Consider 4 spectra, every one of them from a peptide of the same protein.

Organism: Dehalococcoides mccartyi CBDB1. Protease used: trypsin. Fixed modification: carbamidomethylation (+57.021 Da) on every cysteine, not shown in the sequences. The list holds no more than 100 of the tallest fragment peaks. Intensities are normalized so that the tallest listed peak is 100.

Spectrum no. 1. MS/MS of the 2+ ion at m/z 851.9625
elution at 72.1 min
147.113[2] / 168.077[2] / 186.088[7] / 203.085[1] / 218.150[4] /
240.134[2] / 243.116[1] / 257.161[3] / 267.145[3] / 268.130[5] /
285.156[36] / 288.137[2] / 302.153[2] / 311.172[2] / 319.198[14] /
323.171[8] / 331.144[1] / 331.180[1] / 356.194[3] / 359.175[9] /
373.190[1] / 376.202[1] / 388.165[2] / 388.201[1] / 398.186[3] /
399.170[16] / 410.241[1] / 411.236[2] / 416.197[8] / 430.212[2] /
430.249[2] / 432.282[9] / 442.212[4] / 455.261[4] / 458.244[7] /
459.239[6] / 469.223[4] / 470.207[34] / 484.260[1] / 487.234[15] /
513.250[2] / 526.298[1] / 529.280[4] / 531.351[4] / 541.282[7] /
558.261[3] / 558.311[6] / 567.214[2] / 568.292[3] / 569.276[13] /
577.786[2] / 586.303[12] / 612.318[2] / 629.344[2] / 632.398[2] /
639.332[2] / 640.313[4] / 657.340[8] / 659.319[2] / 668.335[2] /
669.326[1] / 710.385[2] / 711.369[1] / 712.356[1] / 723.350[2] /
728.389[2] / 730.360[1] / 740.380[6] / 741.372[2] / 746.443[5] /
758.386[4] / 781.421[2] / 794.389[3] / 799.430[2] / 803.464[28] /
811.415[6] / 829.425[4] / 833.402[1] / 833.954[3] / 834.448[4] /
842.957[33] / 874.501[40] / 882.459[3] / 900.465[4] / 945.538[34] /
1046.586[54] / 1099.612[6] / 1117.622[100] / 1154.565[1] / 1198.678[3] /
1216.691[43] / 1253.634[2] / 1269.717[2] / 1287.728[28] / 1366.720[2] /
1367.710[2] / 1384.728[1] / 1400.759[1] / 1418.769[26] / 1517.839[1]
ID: QGVMAVATAAGNTVITAK, 99%
Explained peaks: 147.113 y1, 168.077 b2-H2O, 186.088 b2, 203.085 int MA, 218.150 y2, 257.161 a3, 267.145 b3-H2O, 268.130 b3-NH3, 285.156 b3, 288.137 int GVM, 302.153 int VMA, 319.198 y3, 359.175 int GVMA, 373.190 int MAVA, 388.201 a4, 398.186 b4-H2O, 399.170 b4-NH3, 416.197 b4, 432.282 y4, 459.239 a5, 469.223 b5-H2O, 470.207 b5-NH3, 487.234 b5, 531.351 y5, 558.311 a6, 568.292 b6-H2O, 569.276 b6-NH3, 586.303 b6, 629.344 a7, 632.398 y6, 639.332 b7-H2O, 640.313 b7-NH3, 657.340 b7, 740.380 b8-H2O, 746.443 y7, 758.386 b8, 803.464 y8, 811.415 b9-H2O, 829.425 b9, 842.957 p-H2O++, 874.501 y9, 882.459 b10-H2O, 900.465 b10, 945.538 y10, 1046.586 y11, 1099.612 y12-H2O, 1117.622 y12, 1154.565 b13-H2O, 1198.678 y13-H2O, 1216.691 y13, 1253.634 b14-H2O, 1269.717 y14-H2O, 1287.728 y14, 1366.720 b15-H2O, 1367.710 b15-NH3, 1384.728 b15, 1400.759 y15-H2O, 1418.769 y15, 1517.839 y16

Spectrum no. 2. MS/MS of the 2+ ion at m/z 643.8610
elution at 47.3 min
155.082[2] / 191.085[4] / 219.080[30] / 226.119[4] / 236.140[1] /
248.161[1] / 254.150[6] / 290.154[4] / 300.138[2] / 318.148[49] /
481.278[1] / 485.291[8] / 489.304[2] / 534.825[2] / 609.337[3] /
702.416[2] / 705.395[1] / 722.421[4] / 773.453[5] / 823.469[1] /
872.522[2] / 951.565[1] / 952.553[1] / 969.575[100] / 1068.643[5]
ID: M(ox)AVPVANVQITK, 99%
Explained peaks: 155.082 b2-CH4SO, 191.085 a2, 219.080 b2, 248.161 y2, 254.150 b3-CH4SO, 290.154 a3, 300.138 b3-H2O, 318.148 b3, 481.278 int PVANV, 485.291 y9++, 489.304 y4, 534.825 y10++, 609.337 int PVANVQ, 702.416 y6, 773.453 y7, 872.522 y8, 951.565 y9-H2O, 952.553 y9-NH3, 969.575 y9, 1068.643 y10

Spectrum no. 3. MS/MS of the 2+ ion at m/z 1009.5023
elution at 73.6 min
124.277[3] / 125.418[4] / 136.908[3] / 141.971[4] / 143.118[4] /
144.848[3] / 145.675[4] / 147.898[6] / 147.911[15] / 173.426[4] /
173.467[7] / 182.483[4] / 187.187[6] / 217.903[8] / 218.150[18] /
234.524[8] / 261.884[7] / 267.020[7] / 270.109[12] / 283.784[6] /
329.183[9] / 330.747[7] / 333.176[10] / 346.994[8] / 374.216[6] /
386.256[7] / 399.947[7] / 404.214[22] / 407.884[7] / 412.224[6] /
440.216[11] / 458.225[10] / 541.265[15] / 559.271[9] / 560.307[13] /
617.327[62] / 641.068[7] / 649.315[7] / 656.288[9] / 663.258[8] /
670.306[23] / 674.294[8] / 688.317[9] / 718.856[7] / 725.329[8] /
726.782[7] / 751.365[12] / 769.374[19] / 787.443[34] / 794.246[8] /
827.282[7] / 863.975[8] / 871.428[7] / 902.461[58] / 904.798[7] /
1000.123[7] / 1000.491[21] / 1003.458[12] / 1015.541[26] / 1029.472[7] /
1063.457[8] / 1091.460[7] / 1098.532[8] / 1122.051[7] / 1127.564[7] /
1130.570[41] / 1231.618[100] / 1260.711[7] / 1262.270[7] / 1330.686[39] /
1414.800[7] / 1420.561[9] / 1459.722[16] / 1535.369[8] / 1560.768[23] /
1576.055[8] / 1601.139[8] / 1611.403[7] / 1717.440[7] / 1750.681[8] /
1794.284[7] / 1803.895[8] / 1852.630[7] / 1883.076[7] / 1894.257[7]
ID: GIGTETEVTDIDGIGGVADAK, 99%
Explained peaks: 143.118 a2, 218.150 y2, 329.183 b4, 333.176 y3, 404.214 y4, 440.216 b5-H2O, 458.225 b5, 541.265 b6-H2O, 559.271 b6, 560.307 y6, 617.327 y7, 670.306 b7-H2O, 688.317 b7, 769.374 b8-H2O, 902.461 y10, 1000.491 p-H2O++, 1003.458 b10, 1015.541 y11, 1098.532 b11-H2O, 1130.570 y12, 1231.618 y13, 1330.686 y14, 1459.722 y15, 1560.768 y16

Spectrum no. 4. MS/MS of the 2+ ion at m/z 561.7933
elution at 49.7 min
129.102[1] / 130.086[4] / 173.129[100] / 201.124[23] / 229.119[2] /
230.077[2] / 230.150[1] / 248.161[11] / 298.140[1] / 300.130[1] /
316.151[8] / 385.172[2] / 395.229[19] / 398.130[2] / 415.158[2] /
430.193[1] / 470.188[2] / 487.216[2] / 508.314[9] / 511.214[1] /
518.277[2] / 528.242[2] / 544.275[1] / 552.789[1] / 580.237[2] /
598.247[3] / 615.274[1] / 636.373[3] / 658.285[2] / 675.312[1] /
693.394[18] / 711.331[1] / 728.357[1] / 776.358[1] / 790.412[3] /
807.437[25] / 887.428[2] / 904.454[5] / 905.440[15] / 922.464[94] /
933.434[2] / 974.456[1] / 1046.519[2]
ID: SLDNGQIFTK, 99%
Explained peaks: 129.102 y1-H2O, 130.086 y1-NH3, 173.129 a2, 201.124 b2, 229.119 int LD, 230.077 int DN, 230.150 y2-H2O, 248.161 y2, 298.140 b3-H2O, 300.130 int NGQ, 316.151 b3, 395.229 y3, 415.158 int DNGQ, 430.193 b4, 470.188 b5-NH3, 487.216 b5, 508.314 y4, 518.277 y9++, 552.789 p-H2O++, 598.247 b6-NH3, 615.274 b6, 636.373 y5, 693.394 y6, 711.331 b7-NH3, 728.357 b7, 790.412 y7-NH3, 807.437 y7, 904.454 y8-H2O, 905.440 y8-NH3, 922.464 y8

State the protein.
Conserved domain protein (cbdbA1368, A0A916NZY3).

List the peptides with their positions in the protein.
QGVMAVATAAGNTVITAK (241-258), GIGTETEVTDIDGIGGVADAK (343-363), SLDNGQIFTK (524-533), MAVPVANVQITK (764-775).

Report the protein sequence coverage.
Residues covered: 61; residues in the protein: 1015; coverage: 6%.